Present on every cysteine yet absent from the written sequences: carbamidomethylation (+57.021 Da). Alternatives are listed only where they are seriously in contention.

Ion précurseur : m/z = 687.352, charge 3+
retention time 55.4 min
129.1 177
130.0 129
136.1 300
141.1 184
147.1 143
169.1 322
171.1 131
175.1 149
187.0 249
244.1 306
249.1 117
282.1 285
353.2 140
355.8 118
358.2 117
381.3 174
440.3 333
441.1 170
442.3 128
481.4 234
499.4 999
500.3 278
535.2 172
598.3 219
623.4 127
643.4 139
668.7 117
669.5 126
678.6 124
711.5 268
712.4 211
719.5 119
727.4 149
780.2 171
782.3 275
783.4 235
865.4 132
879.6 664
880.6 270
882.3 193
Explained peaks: 129.1 y1-H2O, 136.1 imm(Y), 147.1 y1, 244.1 y2, 249.1 a2, 440.3 y9++, 499.4 y5, 500.3 y5 M+1, 598.3 y6, 711.5 y7, 782.3 y8, 879.6 y9, 880.6 y9 M+1, 882.3 b8
Possible peptides:
1) IYAM[+15.9949]NSEGLGEPALVPGTPK	90%
PTMs: oxidation on M4
Calculated mass: 2059.0296 Da
Explained intensity: 51%
Residues whose order the peaks leave open: I1-G8, L9-E11, P16-T18

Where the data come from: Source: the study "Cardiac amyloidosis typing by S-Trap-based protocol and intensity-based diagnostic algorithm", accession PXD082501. The analysed material came from Homo sapiens. Conditions of this sample: material: endomyocardial biopsy, amyloid-rich microdissected area; clinical group: cardiac amyloidosis; extract: S-Trap tryptic digest. The peptides come from proteins digested with trypsin. These are HCD spectra acquired on Orbitrap Fusion. Fragment masses are of low resolution, good to about 0.5 m/z.